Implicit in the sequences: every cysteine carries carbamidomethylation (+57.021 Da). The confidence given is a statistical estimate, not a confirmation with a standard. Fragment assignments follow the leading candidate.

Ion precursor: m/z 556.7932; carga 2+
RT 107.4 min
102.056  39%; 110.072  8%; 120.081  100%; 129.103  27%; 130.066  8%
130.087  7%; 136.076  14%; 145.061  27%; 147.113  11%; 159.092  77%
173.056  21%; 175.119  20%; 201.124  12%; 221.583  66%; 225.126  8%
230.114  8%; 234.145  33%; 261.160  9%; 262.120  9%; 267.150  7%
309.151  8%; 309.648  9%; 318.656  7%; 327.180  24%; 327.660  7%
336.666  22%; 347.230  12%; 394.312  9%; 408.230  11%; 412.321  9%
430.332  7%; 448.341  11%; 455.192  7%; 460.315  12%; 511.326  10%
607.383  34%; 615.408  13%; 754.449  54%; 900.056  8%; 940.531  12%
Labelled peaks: 147.11 [y1 +K] | 234.15 [y2 +S] | 347.23 [y3 +I] | 460.32 [y4 +L] | 607.38 [y5 +F] | 754.45 [y6 +F] | 940.53 [y7 +W] | 173.06 [b1 +[Carbamyl]-E] | 129.10 [y1-H2O] | 130.09 [y1-NH3] | 145.06 [a1] | 201.12 [internal-IS] | 261.16 [internal-FL] | 408.23 [internal-FFL] | 102.06 [immonium E] | 120.08 [immonium F] | 159.09 [immonium W]
Best hit: [Carbamyl]-EWFFLISK
Chance of being right: 65%
Runners-up: [Carbamyl]-EWFFLLSK, probability 35%
The I/L forms fit the peaks equally well.
Neutral mass: 1111.572 Da

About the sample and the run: Taxon: Homo sapiens. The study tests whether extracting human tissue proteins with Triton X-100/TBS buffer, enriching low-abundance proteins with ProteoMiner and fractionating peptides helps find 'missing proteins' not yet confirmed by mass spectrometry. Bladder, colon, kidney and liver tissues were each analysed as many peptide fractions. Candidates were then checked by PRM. The sample: material: kidney tissue; method: LC-MS/MS, Q Exactive HF. Digestion enzyme: trypsin. The spectra were recorded with HCD fragmentation.